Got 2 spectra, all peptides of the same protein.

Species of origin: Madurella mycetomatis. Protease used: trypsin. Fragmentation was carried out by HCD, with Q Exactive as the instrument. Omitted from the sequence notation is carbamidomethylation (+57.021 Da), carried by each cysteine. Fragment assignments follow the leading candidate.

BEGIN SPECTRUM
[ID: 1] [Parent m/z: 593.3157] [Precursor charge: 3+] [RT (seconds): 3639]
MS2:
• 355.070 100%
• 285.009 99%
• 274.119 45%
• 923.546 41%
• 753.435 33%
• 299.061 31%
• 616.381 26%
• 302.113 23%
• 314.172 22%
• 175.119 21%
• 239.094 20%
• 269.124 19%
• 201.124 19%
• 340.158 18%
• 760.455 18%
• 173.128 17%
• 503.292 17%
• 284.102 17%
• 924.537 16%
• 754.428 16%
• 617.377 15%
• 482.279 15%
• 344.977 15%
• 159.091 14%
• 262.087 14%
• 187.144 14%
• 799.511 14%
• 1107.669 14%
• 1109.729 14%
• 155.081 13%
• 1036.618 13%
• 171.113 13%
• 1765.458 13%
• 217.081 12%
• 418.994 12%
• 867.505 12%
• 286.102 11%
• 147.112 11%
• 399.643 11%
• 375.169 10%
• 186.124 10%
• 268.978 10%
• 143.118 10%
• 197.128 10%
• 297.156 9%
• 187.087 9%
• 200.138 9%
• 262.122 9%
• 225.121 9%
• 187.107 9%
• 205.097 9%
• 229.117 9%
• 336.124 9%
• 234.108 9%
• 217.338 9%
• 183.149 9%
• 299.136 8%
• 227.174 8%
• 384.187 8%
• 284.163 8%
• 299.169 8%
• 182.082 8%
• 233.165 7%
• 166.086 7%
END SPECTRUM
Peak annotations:
| m/z | ion |
|---|---|
| 175.119 | y1+ +R |
| 503.292 | y4+ +TQV |
| 616.381 | y5+ +L |
| 753.435 | y6+ +H |
| 923.546 | y8+ +GL |
| 1036.618 | y9+ +L |
| 1107.669 | y10+ +A |
| 302.113 | b2+ +DW |
| 284.102 | b2-H2O+ |
| 274.119 | a2+ |
| 375.169 | a3+ |
| 269.124 | int. PGN |
| 299.169 | int. NAL |
| 159.091 | immonium W |
Proposed peptide: DWTPGNALGLHLTQVR - 0.99

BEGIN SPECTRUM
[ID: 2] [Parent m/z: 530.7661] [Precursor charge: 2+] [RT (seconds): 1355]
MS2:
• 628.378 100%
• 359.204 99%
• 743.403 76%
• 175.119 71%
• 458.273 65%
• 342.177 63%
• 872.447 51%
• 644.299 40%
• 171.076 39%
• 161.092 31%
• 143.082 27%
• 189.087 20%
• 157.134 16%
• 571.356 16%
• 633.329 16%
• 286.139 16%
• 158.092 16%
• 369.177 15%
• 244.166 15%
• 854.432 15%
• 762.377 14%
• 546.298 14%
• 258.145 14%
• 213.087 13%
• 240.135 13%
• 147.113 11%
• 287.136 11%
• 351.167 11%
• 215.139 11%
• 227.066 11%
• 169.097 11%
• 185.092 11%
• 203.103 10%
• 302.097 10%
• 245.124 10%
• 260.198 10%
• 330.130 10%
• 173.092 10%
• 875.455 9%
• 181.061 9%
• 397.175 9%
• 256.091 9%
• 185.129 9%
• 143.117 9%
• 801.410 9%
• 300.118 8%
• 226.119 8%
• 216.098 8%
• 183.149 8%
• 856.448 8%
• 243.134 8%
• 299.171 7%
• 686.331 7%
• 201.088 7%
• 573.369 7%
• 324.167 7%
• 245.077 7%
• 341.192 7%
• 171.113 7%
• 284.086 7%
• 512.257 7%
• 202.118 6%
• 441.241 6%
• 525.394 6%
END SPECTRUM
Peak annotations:
| m/z | ion |
|---|---|
| 175.119 | y1+ +R |
| 359.204 | y3+ +PS |
| 458.273 | y4+ +V |
| 571.356 | y5+ +I |
| 628.378 | y6+ +G |
| 743.403 | y7+ +D |
| 872.447 | y8+ +E |
| 189.087 | b2+ +ST |
| 158.092 | y1-NH3+ |
| 245.124 | y2-NH3+ |
| 341.192 | y3-H2O+ |
| 342.177 | y3-NH3+ |
| 441.241 | y4-NH3+ |
| 854.432 | y8-H2O+ |
| 171.076 | b2-H2O+ |
| 300.118 | b3-H2O+ |
| 161.092 | a2+ |
| 143.117 | int. GI-CO |
| 171.113 | int. GI |
| 185.092 | int. PS |
| 227.066 | int. ED-H2O |
| 245.077 | int. ED |
| 284.086 | int. EDG-H2O |
| 286.139 | int. DGI |
| 302.097 | int. EDG |
Proposed peptide: STEDGIVPSR - 0.99

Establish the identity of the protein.
Multisite-specific tRNA:(Cytosine-C(5))-methyltransferase trm4a (MMYC01_200994, A0A175WES4).

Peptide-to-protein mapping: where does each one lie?
DWTPGNALGLHLTQVR (320-335), STEDGIVPSR (422-431).

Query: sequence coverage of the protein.
26 of 868 residues (3%).